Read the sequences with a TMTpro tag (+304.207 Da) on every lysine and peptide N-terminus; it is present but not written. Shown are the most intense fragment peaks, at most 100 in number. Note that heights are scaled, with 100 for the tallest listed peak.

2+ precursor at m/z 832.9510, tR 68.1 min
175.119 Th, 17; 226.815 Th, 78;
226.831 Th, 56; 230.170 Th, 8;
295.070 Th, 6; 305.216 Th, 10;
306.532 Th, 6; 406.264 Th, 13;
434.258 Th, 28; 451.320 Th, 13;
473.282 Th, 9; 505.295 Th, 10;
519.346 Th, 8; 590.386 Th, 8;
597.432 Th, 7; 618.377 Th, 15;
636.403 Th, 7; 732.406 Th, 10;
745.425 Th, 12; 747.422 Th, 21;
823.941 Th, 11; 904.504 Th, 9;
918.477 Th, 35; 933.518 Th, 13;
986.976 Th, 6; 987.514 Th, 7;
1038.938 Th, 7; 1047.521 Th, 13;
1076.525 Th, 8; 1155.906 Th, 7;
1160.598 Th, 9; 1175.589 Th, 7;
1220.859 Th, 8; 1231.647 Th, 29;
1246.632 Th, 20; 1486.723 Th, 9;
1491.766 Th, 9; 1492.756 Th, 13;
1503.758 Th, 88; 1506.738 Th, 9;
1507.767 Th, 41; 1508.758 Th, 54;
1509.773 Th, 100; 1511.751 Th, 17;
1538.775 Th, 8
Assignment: EALEWGTTGAGLR (prob. 0.99)
Explained intensity: 27%
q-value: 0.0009
Peak annotations:
175.119,y1
305.216,whole tag
406.264,a1
434.258,b1
473.282,y5
505.295,b2
590.386,a3
618.377,b3
732.406,y8
747.422,b4
823.941,prec-H2O++
918.477,y9
1047.521,y10
1160.598,y11
1231.647,y12

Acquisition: Protein cleavage by trypsin. For these measurements the instrument was Orbitrap Fusion Lumos.